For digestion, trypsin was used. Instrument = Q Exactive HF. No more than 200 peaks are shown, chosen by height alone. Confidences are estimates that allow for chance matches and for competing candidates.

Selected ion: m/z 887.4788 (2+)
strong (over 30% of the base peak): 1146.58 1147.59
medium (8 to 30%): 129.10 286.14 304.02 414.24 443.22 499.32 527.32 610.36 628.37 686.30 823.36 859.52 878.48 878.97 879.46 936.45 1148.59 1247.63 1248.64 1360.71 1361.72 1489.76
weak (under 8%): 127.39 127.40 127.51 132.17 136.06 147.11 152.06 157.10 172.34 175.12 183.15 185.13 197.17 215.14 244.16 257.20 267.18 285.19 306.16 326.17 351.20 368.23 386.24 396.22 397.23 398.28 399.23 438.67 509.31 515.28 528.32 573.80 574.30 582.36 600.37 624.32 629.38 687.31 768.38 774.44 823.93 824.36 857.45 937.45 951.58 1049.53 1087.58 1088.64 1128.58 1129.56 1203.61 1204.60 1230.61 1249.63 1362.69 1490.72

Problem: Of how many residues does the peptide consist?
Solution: The peptide is 16 residues long.

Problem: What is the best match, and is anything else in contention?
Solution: KGVELTPLLHGGEHMR
Est. probability: 99%
Competing matches: none in contention

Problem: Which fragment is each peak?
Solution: [(129.10, "GV-CO internal"), (157.10, "GV internal"), (175.12, "y1"), (215.14, "LT internal"), (257.20, "a3"), (267.18, "b3-H2O"), (285.19, "b3"), (286.14, "GVE internal"), (306.16, "y2"), (386.24, "a4"), (396.22, "b4-H2O"), (397.23, "b4-H2O M+1"), (399.23, "GVEL internal"), (414.24, "b4"), (443.22, "y3"), (499.32, "a5"), (509.31, "b5-H2O"), (527.32, "b5"), (528.32, "b5 M+1"), (573.80, "y10++"), (574.30, "y10++ M+1"), (600.37, "a6"), (610.36, "b6-H2O"), (624.32, "y11++"), (628.37, "b6"), (686.30, "y6"), (687.31, "y6 M+1"), (823.36, "y7"), (824.36, "y7 M+1"), (878.48, "p-H2O++"), (878.97, "p-NH3++"), (936.45, "y8"), (951.58, "b9"), (1049.53, "y9"), (1088.64, "b10"), (1128.58, "y10-H2O"), (1129.56, "y10-NH3"), (1146.58, "y10"), (1147.59, "y10 M+1"), (1148.59, "y10 M+2"), (1230.61, "y11-NH3"), (1247.63, "y11"), (1248.64, "y11 M+1"), (1360.71, "y12"), (1361.72, "y12 M+1"), (1489.76, "y13")]

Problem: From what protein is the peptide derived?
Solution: cysteine desulfurase (nifS, A0AAI8QG93), residues 219 to 234.